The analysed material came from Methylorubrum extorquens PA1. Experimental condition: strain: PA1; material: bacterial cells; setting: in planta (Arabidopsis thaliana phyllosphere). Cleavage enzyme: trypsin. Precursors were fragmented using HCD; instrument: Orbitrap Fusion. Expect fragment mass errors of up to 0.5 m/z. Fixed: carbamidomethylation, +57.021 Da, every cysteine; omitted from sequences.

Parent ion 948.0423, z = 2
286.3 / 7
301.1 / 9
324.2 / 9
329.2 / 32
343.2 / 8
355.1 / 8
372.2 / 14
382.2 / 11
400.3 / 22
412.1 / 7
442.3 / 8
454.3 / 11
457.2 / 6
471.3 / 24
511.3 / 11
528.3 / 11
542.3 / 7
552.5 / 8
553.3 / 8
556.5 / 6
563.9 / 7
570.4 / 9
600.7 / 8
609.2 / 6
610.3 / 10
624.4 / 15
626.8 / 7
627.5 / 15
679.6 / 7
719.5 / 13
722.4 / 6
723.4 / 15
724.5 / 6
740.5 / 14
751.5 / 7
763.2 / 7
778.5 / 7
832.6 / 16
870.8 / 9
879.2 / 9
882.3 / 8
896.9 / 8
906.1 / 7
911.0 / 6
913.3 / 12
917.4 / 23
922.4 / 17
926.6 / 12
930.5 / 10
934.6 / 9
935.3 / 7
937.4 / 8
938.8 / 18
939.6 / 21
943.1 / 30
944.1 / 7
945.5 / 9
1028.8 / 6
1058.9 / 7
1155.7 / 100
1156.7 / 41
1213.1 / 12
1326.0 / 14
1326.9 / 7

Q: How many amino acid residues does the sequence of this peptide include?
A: Peptide length = 18 residues.

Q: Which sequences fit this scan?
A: AVNDAVGIPIIIYNIPGR [very strong]

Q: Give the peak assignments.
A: 329.2 y3; 442.3 y4; 556.5 y5; 719.5 y6; 832.6 y7; 945.5 y8; 1058.9 y9; 1155.7 y10; 1326.0 y12; 400.3 b4; 471.3 b5; 570.4 b6; 627.5 b7; 740.5 b8; 382.2 b4-H2O; 454.3 b5-NH3; 552.5 b6-H2O; 553.3 b6-NH3; 609.2 b7-H2O; 610.3 b7-NH3; 722.4 b8-H2O; 723.4 b8-NH3; 372.2 a4; 542.3 a6; 724.5 b8-NH3 M+1; 1156.7 y10 M+1; 1326.9 y12 M+1